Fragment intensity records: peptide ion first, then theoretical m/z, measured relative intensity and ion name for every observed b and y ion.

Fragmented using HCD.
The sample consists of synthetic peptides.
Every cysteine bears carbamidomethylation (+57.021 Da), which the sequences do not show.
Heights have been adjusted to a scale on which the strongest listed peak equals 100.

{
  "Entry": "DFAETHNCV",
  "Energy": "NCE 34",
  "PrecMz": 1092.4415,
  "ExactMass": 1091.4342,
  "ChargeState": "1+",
  "peaks": [[263.103, 30, "b2"], [278.117, 8, "y2"], [334.140, 37, "b3"], [392.160, 26, "y3"], [463.182, 19, "b4"], [529.219, 100, "y4"], [564.230, 18, "b5"], [630.266, 43, "y5"], [701.289, 43, "b6"], [759.309, 10, "y6"], [815.332, 40, "b7"], [830.346, 11, "y7"], [975.362, 14, "b8"], [977.415, 6, "y8"]]
}

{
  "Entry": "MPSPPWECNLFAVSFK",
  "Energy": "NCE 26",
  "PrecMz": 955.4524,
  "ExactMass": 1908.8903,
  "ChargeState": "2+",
  "peaks": [[147.113, 2, "y1"], [229.101, 4, "b2"], [294.181, 4, "y2"], [316.133, 6, "b3"], [381.213, 11, "y3"], [413.185, 2, "b4"], [480.282, 3, "y4"], [510.238, 2, "b5"], [551.319, 3, "y5"], [696.317, 1, "b6"], [698.387, 2, "y6"], [749.363, 6, "y12++"], [797.890, 100, "y13++"], [811.471, 1, "y7"], [825.360, 2, "b7"], [841.406, 13, "y14++"], [889.932, 8, "y15++"], [925.514, 1, "y8"], [985.391, 1, "b8"], [1085.545, 4, "y9"], [1099.434, 1, "b9"], [1212.518, 2, "b10"], [1214.587, 4, "y10"], [1359.586, 1, "b11"], [1400.667, 1, "y11"], [1430.623, 1, "b12"], [1497.719, 6, "y12"], [1529.692, 2, "b13"], [1594.772, 3, "y13"], [1681.804, 2, "y14"]]
}

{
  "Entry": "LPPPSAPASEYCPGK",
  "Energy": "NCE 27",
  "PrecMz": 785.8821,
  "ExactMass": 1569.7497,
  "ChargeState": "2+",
  "peaks": [[147.113, 2, "y1"], [204.134, 1, "y2"], [211.144, 27, "b2"], [301.187, 14, "y3"], [308.197, 4, "b3"], [461.218, 2, "y4"], [504.726, 1, "y9++"], [563.319, 4, "b6"], [624.281, 2, "y5"], [632.287, 7, "y12++"], [680.814, 98, "y13++"], [729.340, 100, "y14++"], [753.324, 1, "y6"], [840.356, 1, "y7"], [911.393, 1, "y8"], [947.483, 1, "b10"], [1008.445, 14, "y9"], [1079.483, 2, "y10"], [1110.547, 1, "b11"], [1166.515, 4, "y11"], [1263.567, 18, "y12"], [1270.577, 4, "b12"], [1360.620, 73, "y13"]]
}

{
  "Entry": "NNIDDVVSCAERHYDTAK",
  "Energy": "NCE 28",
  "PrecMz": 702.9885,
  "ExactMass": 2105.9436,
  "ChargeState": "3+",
  "peaks": [[147.113, 4, "y1"], [229.093, 37, "b2"], [319.198, 8, "y3"], [342.177, 11, "b3"], [597.288, 1, "y5"], [625.783, 2, "y10++"], [669.299, 16, "y11++"], [718.833, 29, "y12++"], [768.367, 18, "y13++"], [825.881, 24, "y14++"], [883.394, 100, "y15++"], [890.448, 2, "y7"], [939.936, 46, "y16++"], [996.958, 5, "y17++"]]
}

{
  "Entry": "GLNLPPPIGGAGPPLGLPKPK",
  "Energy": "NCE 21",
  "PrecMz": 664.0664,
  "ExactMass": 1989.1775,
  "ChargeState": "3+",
  "peaks": [[171.113, 2, "b2"], [244.166, 1, "y2"], [285.156, 22, "b3"], [398.240, 14, "b4"], [469.313, 1, "y4"], [473.808, 2, "y9++"], [495.293, 2, "b5"], [502.319, 1, "y10++"], [566.348, 1, "y12++"], [699.927, 2, "y15++"], [748.453, 9, "y16++"], [796.980, 100, "y17++"], [853.522, 6, "y18++"], [910.543, 6, "y19++"], [1044.584, 1, "b12"]]
}

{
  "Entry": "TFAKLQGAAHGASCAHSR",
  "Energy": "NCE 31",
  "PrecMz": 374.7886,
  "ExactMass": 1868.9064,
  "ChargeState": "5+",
  "peaks": [[175.119, 100, "y1"], [200.109, 21, "y3++"], [249.123, 5, "b2"], [262.151, 62, "y2"], [328.147, 42, "y9+++"], [359.158, 18, "y6++"], [394.677, 8, "y7++"], [399.210, 58, "y3"], [423.188, 37, "y8++"], [470.247, 45, "y4"], [491.717, 55, "y9++"], [517.592, 6, "y15+++"], [527.236, 6, "y10++"], [591.265, 48, "y12++"], [630.278, 27, "y5"], [655.294, 7, "y13++"], [711.836, 6, "y14++"], [717.310, 46, "y6"], [788.347, 24, "y7"], [845.368, 95, "y8"]]
}